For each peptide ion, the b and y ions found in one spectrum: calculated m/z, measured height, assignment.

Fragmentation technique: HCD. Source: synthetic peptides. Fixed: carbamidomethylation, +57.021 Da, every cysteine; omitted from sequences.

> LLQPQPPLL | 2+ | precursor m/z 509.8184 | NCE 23
132.102	26	y1
227.175	8	b2
342.239	8	y3
355.234	33	b3
439.292	100	y4
580.345	35	b5
664.403	20	y6
677.398	15	b6
774.451	7	b7
887.535	41	b8

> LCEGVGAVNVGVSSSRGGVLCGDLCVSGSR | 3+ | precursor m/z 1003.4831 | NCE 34
131.579	2	y2^2
175.119	13	y1
262.151	7	y2
274.122	31	b2
403.165	7	b3
406.204	5	y4
460.186	10	b4
559.254	6	b5
665.304	5	y6
778.388	36	y7
927.433	11	y18^2
950.436	7	y9
1005.478	51	y20^2
1055.012	20	y21^2
1110.467	8	y10
1112.034	43	y22^2
1161.568	34	y23^2
1197.087	19	y24^2
1223.551	6	y11
1225.597	100	y25^2
1275.132	16	y26^2
1303.642	34	y27^2
1368.164	30	y28^2
1379.641	6	y13
1436.662	8	y14

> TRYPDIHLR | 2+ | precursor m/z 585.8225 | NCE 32
175.119	60	y1
258.156	20	b2
288.203	6	y2
375.716	9	y6^2
421.219	7	b3
425.262	8	y3
442.225	22	b7^2
457.248	8	y7^2
498.767	7	b8^2
535.299	10	y8^2
538.346	98	y4
633.299	100	b5
653.373	5	y5
746.383	18	b6
750.426	46	y6
883.442	12	b7
913.489	37	y7
996.526	12	b8

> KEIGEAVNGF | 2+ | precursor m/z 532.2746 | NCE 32
166.086	100	y1
223.108	72	y2
258.145	14	b2
337.151	21	y3
371.229	27	b3
428.250	8	b4
436.219	3	y4
449.735	7	b9^2
507.256	2	y5
557.293	36	b5
628.330	98	b6
727.398	68	b7
806.404	4	y8
841.441	27	b8
898.463	19	b9

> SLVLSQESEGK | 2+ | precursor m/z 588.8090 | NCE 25
201.123	69	b2
204.134	6	y2
300.192	57	b3
333.177	3	y3
413.276	10	b4
420.209	8	y4
439.217	4	y8^2
488.751	27	y9^2
500.308	2	b5
549.251	9	y5
677.310	13	y6
764.342	85	y7
877.426	100	y8
976.495	55	y9

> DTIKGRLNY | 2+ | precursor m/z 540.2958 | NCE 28
217.082	33	b2
375.716	44	y6^2
432.259	67	y7^2
449.759	44	b8^2
482.782	67	y8^2
622.331	100	y5
750.426	78	y6
863.510	22	y7

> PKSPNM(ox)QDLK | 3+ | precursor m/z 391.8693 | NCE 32
147.113	80	y1
157.097	7	b3^2
226.155	30	b2
260.197	100	y2
262.645	5	b5^2
313.187	20	b3
336.163	8	b6^2
375.224	15	y3
431.210	8	y7^2
457.705	14	b8^2
503.282	18	y4
524.283	8	b5
538.774	6	y9^2
650.318	12	y5
764.361	4	y6
861.413	7	y7
914.404	4	b8

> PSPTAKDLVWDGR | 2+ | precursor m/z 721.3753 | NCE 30
175.119	2	y1
185.092	7	b2
232.140	28	y2
347.167	2	y3
383.193	3	b4
454.230	3	b5
530.283	4	y9^2
533.247	8	y4
580.807	5	y10^2
582.325	2	b6
629.333	100	y11^2
632.315	6	y5
672.849	25	y12^2
697.352	1	b7
745.399	10	y6
860.426	18	y7
909.504	3	b9
988.521	14	y8
1059.558	10	y9
1160.606	4	y10
1210.610	6	b11
1257.659	12	y11